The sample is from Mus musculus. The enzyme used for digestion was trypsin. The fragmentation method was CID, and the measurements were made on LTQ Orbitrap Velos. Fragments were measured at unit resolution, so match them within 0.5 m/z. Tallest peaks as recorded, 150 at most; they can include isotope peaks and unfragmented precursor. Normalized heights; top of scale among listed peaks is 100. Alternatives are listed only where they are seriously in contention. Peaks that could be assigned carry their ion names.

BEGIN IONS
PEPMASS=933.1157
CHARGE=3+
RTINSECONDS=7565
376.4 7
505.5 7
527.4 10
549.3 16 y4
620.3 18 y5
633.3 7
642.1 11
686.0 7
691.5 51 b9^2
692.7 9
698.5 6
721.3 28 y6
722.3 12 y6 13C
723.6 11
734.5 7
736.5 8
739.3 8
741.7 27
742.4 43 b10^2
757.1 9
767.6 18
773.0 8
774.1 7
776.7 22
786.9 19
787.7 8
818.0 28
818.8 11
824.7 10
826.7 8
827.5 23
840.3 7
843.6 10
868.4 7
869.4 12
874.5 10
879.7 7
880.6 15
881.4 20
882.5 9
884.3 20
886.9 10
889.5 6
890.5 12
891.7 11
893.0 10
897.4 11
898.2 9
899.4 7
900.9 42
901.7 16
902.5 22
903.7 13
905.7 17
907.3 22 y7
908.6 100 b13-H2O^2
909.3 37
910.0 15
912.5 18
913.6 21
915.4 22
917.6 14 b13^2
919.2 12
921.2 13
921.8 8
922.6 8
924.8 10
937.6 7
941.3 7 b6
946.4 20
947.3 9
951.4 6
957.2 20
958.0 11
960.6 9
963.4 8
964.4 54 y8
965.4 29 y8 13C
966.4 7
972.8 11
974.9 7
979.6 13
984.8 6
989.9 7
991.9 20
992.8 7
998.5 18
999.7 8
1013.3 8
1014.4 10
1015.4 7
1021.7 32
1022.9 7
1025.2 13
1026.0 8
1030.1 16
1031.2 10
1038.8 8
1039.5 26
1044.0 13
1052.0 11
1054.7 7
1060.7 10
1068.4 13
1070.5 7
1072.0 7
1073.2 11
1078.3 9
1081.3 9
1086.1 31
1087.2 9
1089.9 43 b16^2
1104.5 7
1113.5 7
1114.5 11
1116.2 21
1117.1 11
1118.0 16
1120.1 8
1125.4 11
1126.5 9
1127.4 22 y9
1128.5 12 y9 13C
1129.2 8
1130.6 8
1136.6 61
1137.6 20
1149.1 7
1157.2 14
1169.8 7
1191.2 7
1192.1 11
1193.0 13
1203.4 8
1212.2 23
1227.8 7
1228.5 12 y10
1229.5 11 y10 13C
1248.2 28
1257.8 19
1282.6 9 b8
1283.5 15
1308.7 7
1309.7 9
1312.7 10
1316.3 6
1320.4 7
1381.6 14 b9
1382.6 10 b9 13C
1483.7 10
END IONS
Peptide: [TMT6plex]-LVSSPC[Nethylmaleimide]C[Nethylmaleimide]IVTSTYGWTANMER
Assignment confidence: 0.90
PTMs: a TMT 6/10/11-plex tag on the N-terminus, N-ethylmaleimide on C6 and N-ethylmaleimide on C7; Theoretical neutral mass: 2796.3124 Da; Error: +4.6 ppm; Explained intensity: 24%; Backbone bonds with an ion: 11 of 20; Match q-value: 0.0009; Source protein: Heat shock protein HSP 90-beta (Hsp90ab1, P11499); Protein positions: 584-604; Observed mass: 2796.325 Da; Stretches of unproven order: L1-C6, C7-I8, N18-R21